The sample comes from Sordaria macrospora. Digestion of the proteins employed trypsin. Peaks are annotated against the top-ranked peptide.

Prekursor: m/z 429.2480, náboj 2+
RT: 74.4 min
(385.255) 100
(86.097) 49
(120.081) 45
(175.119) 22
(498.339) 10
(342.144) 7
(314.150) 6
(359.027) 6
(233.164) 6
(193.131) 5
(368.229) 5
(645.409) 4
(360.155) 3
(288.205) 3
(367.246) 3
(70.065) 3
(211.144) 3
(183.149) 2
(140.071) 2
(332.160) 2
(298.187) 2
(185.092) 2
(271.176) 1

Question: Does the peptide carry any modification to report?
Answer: Reportable modification: yes; cyclisation to pyroglutamate on the N-terminus.

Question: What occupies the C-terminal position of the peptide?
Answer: Arginine, symbol R.

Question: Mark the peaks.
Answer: y3 (385.26), imm. L/I (86.10), imm. F (120.08), y1 (175.12), y4 (498.34), b3-H2O (342.14), y3-NH3 (368.23), y5 (645.41), b3 (360.16), y2 (288.21), y3-H2O (367.25), imm. P (70.07), internal LP (211.14), internal LP-CO (183.15), a3 (332.16), a2 (185.09), y2-NH3 (271.18)

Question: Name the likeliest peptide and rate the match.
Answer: (pyro)-QTFLPLR
P(correct): 99%

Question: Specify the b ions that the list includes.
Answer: b3.

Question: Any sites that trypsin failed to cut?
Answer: It has none.